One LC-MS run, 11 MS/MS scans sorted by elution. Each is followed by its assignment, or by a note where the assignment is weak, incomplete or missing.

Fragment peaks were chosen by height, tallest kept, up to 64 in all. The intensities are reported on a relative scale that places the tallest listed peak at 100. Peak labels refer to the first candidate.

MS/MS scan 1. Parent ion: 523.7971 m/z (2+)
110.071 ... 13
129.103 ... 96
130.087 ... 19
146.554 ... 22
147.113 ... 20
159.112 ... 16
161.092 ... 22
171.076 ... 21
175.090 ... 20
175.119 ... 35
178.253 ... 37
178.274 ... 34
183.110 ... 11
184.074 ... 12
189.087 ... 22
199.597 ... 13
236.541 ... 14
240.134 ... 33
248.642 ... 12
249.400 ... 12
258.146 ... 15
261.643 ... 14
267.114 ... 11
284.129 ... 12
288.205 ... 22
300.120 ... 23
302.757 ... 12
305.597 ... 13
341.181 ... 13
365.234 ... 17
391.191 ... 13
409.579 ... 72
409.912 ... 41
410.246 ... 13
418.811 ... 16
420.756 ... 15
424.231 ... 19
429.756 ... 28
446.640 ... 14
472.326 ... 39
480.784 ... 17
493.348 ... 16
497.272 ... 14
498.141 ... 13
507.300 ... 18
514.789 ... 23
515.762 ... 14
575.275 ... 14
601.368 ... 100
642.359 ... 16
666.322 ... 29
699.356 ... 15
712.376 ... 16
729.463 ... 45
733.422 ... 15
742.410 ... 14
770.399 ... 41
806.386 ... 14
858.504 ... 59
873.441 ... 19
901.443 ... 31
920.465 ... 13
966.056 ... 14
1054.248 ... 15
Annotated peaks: 161.092 [a2], 171.076 [b2-H2O], 175.119 [y1], 189.087 [b2], 288.205 [y2], 300.120 [b3-H2O], 365.234 [y6++], 420.756 [y7-H2O++], 429.756 [y7++], 472.326 [y4], 514.789 [p-H2O++], 575.275 [b5], 601.368 [y5], 729.463 [y6], 858.504 [y7]
Best match: STEKEAILR
Match probability: 98%
Other contenders: nothing close

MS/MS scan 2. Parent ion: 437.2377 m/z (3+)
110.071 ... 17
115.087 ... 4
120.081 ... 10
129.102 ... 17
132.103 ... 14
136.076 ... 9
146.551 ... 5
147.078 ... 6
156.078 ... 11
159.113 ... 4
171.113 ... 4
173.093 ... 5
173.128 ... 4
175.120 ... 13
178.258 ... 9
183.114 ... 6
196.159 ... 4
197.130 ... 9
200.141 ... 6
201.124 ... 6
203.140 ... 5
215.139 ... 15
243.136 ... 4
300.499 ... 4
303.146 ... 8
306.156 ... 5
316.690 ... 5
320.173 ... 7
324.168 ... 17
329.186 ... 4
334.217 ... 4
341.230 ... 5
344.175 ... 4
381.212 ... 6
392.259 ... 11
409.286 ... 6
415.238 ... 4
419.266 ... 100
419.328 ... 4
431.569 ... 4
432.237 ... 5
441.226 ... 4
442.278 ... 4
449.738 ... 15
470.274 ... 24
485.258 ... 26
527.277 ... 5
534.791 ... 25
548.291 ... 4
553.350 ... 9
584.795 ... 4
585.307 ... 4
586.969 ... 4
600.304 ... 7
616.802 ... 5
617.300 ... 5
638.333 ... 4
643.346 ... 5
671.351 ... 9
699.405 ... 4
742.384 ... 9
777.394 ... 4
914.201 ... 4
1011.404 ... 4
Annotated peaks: nothing assigned
Best match: no reliable match

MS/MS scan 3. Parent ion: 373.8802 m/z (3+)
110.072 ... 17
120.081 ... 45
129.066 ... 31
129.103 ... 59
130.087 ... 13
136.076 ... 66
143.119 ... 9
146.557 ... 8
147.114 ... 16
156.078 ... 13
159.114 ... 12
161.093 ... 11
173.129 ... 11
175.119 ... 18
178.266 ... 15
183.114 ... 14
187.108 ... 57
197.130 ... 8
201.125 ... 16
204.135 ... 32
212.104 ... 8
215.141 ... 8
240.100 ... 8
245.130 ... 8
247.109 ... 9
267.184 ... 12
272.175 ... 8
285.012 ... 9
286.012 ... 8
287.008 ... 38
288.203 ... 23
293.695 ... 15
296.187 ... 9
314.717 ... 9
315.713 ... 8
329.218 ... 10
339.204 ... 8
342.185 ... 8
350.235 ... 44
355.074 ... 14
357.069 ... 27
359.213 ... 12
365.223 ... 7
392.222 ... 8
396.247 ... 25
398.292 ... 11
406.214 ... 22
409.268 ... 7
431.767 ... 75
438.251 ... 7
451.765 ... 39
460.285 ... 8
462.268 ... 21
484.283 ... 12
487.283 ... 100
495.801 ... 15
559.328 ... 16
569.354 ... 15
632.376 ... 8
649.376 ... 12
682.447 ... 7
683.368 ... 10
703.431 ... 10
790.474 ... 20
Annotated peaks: nothing assigned
Best match: none found

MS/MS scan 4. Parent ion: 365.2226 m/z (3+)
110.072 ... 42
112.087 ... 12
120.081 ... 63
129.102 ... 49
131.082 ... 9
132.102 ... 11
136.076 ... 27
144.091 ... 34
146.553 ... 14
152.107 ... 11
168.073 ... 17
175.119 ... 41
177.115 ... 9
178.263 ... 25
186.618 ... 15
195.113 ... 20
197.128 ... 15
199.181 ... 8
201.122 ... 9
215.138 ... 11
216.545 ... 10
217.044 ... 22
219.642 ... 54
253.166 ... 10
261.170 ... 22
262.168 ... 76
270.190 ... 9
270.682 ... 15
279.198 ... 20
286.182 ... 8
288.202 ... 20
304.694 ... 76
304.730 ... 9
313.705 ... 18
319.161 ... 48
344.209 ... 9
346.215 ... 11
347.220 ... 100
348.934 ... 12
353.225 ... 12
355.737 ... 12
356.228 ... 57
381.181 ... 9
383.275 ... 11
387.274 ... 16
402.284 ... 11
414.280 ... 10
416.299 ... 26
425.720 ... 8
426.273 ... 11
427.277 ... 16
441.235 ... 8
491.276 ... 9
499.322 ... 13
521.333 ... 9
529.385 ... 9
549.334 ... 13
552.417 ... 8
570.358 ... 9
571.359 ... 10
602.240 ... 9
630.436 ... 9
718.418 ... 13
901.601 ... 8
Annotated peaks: nothing assigned
Best match: unidentified

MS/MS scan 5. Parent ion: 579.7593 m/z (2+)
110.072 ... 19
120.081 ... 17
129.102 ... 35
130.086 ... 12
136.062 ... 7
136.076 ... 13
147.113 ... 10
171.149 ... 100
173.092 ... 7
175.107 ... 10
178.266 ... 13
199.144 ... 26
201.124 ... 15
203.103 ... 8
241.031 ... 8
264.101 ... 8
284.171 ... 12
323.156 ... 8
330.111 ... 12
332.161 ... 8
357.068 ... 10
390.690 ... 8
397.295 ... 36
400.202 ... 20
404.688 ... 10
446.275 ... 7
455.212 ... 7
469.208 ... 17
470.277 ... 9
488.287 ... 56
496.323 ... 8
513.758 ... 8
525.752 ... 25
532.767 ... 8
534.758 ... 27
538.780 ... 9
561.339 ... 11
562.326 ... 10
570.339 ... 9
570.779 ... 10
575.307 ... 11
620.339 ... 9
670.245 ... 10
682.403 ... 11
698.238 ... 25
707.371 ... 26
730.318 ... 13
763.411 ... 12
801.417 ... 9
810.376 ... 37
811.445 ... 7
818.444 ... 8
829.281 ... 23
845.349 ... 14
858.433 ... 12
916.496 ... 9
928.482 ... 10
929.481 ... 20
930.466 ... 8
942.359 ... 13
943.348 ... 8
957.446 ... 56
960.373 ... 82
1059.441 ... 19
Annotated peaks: 110.072 [imm(H)], 171.149 [a2], 199.144 [b2], 400.202 [y3], 730.318 [y6], 845.349 [y7], 942.359 [y8-H2O], 943.348 [y8-NH3], 960.373 [y8], 1059.441 [y9]
Best match: VVDDSNEHML
Match probability: 98%
Other contenders: nothing close

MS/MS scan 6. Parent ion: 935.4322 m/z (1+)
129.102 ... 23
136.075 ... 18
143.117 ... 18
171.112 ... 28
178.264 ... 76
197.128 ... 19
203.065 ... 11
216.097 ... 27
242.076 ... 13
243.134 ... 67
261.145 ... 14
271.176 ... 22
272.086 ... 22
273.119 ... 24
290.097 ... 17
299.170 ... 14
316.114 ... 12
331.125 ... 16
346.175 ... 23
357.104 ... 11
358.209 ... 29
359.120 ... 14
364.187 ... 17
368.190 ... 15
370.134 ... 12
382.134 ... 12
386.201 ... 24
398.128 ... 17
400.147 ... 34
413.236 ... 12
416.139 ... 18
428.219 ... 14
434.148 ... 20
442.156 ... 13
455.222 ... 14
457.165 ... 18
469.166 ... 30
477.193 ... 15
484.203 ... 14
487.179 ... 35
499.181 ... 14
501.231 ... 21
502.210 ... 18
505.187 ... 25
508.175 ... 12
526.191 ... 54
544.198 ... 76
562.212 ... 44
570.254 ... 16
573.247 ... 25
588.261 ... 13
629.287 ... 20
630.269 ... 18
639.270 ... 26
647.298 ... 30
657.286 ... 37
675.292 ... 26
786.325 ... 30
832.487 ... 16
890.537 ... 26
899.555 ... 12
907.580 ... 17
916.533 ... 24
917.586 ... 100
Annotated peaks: 216.097 [int(SGA)], 243.134 [y2-H2O], 261.145 [y2], 273.119 [int(SGAG)], 290.097 [b3], 299.170 [int(GAGL)], 331.125 [int(DSGA)], 413.236 [y4-H2O], 416.139 [b5-H2O], 434.148 [b5], 477.193 [a6], 487.179 [b6-H2O], 505.187 [b6], 544.198 [b7-H2O], 562.212 [b7], 647.298 [a8], 657.286 [b8-H2O], 675.292 [b8], 786.325 [b9-H2O]
Best match: SSDSGAGLEL
Match probability: 95%
Other contenders: nothing close

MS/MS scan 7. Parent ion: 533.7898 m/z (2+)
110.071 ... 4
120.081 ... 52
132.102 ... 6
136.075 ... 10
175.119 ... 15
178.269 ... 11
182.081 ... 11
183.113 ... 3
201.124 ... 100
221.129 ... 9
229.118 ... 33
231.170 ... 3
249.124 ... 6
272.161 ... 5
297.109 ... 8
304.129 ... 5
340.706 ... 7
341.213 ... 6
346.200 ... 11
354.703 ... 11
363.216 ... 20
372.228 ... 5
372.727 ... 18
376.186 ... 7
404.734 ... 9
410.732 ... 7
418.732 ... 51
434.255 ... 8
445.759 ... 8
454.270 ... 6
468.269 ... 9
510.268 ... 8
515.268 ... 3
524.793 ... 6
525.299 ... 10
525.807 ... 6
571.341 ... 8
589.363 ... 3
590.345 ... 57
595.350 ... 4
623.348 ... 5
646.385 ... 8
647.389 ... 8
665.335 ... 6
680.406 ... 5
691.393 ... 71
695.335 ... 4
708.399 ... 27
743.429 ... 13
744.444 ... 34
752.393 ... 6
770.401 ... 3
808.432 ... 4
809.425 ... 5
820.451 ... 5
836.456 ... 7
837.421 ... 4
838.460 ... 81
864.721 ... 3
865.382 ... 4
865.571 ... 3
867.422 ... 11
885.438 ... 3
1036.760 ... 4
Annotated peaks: nothing assigned
Best match: unassigned

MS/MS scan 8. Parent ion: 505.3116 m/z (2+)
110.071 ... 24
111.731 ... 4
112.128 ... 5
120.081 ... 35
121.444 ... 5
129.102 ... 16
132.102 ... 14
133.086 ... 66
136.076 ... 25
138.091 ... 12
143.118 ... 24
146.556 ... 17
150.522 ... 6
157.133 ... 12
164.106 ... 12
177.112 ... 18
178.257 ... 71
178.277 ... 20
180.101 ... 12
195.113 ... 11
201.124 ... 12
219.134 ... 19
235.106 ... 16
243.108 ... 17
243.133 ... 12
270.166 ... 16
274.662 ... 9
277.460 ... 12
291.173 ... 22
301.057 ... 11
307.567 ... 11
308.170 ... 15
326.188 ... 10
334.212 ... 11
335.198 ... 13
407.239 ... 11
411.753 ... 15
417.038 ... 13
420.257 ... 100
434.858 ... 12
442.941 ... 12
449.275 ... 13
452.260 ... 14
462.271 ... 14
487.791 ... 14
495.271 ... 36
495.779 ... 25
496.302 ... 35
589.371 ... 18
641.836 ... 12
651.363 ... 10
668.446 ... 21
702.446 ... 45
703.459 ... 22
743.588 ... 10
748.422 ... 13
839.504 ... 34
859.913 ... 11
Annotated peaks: 110.071 [imm(H)], 132.102 [y1], 143.118 [a2], 201.124 [y2-H2O], 219.134 [y2], 308.170 [b3], 420.257 [y7++], 496.302 [p-H2O++], 589.371 [y5], 702.446 [y6], 839.504 [y7]
Best match: GLHLRLTSL
Match probability: 85%
Other contenders: something else (15%)

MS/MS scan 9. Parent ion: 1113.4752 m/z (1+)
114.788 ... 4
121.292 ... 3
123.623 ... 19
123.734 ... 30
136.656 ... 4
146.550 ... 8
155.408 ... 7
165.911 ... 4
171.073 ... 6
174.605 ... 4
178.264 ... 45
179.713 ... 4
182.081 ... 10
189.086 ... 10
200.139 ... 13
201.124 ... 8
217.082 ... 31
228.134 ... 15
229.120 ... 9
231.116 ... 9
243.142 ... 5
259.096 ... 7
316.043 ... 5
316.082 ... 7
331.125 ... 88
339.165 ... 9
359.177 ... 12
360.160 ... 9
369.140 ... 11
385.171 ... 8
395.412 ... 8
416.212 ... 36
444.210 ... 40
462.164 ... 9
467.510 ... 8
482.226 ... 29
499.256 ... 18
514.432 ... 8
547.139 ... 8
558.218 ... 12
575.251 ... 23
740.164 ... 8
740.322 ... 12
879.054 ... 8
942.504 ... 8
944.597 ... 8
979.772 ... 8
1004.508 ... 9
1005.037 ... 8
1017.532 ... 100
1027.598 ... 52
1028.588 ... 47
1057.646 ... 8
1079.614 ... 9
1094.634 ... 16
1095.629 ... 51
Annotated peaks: 182.081 [y1], 189.086 [a2], 217.082 [b2], 331.125 [b3], 359.177 [int(NLM)], 360.160 [int(MVE)], 416.212 [a4], 444.210 [b4], 558.218 [b5-NH3], 575.251 [b5]
Best match: SENLMVEEY
Match probability: 90%
Other contenders: nothing close

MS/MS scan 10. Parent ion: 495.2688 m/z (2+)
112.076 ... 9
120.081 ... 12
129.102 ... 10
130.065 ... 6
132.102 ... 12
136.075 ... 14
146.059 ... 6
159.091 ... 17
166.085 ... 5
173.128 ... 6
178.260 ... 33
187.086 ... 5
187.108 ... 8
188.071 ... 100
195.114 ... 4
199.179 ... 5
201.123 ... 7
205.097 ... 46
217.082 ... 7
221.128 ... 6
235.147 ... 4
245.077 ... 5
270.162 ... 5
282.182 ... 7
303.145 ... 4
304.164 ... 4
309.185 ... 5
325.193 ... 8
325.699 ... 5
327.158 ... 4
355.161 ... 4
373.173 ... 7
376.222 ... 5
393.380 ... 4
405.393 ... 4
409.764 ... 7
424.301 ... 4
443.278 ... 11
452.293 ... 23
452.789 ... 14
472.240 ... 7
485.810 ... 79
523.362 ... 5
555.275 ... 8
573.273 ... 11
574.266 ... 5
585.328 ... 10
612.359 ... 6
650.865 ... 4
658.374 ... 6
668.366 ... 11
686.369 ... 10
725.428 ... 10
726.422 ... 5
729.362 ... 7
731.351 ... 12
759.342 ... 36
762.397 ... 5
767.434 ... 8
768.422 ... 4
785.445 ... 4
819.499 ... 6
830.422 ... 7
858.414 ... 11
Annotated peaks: 159.091 [imm(W)], 187.086 [y1-H2O], 205.097 [y1], 217.082 [a2], 245.077 [b2], 304.164 [y2], 355.161 [b3-H2O], 373.173 [b3], 585.328 [b5], 658.374 [a6], 668.366 [b6-H2O], 686.369 [b6], 767.434 [b7-H2O], 768.422 [b7-NH3], 785.445 [b7]
Best match: DEKLVTVW
Match probability: 85%
Other contenders: something else (15%)

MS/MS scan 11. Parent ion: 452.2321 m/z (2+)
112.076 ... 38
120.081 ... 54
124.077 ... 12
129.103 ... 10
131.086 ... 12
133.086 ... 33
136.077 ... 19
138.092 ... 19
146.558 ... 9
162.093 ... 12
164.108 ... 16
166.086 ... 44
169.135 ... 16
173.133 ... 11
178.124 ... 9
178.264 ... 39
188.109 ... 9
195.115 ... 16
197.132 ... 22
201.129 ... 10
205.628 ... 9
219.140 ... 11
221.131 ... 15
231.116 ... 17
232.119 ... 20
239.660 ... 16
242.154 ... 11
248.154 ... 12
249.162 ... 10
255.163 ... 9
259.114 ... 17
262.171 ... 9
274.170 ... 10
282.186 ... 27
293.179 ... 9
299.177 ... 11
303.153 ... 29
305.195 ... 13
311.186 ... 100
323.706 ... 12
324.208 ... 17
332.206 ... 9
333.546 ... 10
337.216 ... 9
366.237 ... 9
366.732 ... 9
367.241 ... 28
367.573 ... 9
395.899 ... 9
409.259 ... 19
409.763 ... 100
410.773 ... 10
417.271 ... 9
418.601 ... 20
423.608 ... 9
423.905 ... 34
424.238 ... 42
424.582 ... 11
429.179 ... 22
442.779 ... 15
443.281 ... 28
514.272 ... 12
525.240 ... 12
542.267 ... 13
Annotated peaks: 120.081 [imm(F)], 166.086 [y1], 429.179 [b4], 525.240 [b5-NH3], 542.267 [b5]
Best match: NEQGLPVF
Match probability: 30%
Other contenders: something else (70%)

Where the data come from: The sample was sourced from Homo sapiens. Sample conditions: clinical group: acute myeloid leukemia; extract: HLA-bound peptides (immunoprecipitation). Protease digestion: not performed. Precursors were fragmented using HCD.